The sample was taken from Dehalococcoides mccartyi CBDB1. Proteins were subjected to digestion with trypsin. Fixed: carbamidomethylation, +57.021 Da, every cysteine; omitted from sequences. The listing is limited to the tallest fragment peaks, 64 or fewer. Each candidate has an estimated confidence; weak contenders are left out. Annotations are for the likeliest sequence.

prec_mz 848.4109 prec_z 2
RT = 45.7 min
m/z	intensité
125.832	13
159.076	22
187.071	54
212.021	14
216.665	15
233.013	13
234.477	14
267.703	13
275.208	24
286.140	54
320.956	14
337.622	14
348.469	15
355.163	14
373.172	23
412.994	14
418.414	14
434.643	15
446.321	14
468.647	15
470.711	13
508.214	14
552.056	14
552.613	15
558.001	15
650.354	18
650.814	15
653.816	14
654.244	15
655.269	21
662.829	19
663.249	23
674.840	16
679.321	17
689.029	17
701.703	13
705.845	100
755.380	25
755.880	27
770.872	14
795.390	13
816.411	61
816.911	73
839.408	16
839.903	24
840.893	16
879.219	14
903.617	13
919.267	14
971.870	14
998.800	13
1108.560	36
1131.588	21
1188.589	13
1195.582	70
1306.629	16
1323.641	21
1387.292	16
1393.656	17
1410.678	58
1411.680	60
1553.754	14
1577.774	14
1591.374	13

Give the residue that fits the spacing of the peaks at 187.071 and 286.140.
A gap of 99.069 fits valine (V), residue mass 99.068.

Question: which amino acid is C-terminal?
Lysine, K.

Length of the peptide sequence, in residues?
15 residues long.

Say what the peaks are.
y2 275.208; y5 650.354; y9 1108.560; y10 1195.582; y11 1323.641; y12 1410.678; y12²⁺ 705.845; y13²⁺ 755.380; b2 187.071; b3 286.140; b4 373.172; y10-CH4SO 1131.588; y11-NH3 1306.629; y11-NH3²⁺ 653.816; y12-NH3 1393.656; b4-H2O 355.163; a2 159.076; precursor-CH4SO²⁺ 816.411; precursor-H2O²⁺ 839.408; precursor-NH3²⁺ 839.903; y13²⁺ M+1 755.880; precursor-CH4SO²⁺ M+1 816.911; y12 M+1 1411.680

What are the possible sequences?
DAVSQSDETIDM(ox)LKK
Match confidence: confident